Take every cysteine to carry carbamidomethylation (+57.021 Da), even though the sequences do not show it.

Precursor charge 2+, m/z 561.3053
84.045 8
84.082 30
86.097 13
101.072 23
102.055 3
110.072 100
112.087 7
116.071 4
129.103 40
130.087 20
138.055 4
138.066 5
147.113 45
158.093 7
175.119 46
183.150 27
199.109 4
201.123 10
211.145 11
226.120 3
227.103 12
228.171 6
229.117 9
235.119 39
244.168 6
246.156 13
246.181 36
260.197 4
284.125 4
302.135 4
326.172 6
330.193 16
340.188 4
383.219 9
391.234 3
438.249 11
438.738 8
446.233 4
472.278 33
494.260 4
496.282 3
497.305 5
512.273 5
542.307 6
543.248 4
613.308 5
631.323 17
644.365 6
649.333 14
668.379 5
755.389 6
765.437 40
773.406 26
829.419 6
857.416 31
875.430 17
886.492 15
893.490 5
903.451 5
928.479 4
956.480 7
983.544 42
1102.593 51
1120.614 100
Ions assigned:
- y1 +K, 147.113
- y2 +V, 246.181
- y4 +PE, 472.278
- y6 +AT, 644.365
- y7 +E, 773.406
- y8 +I, 886.492
- y9 +P, 983.544
- b2 +HP, 235.119
- b6, 649.333
- b8 +PE, 875.430
- y1-H2O, 129.103
- y1-NH3, 130.087
- y2-H2O, 228.171
- y7-H2O, 755.389
- b3-H2O, 330.193
- b6-H2O, 631.323
- b8-H2O, 857.416
- b9-H2O, 956.480
- internal PI-CO, 183.150
- internal TP, 199.109
- internal PI, 211.145
- internal PE, 227.103
- internal EAT-H2O, 284.125
- internal EAT, 302.135
- internal PEV, 326.172
- internal PIE, 340.188
- internal PIEAT, 512.273
- immonium E-H2O, 84.045
- immonium K-NH3, 84.082
- immonium L/I, 86.097
- immonium E, 102.055
- immonium H, 110.072
First choice: HPIEATPEVK at M+1 [very likely]; VEQPTALHAR [long shot]
Monoisotopic mass: 1119.5924 Da
Backbone bonds with an ion: 7 of 9
Residues the ladder does not order: A5-T6, P7-E8

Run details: Source organism: Streptomyces rimosus subsp. rimosus. Conditions of this sample: material: cells. The digestion used trypsin. These spectra were measured on Q Exactive HF. Fragment peaks have been charge-reduced to 1+ wherever their charge could be determined.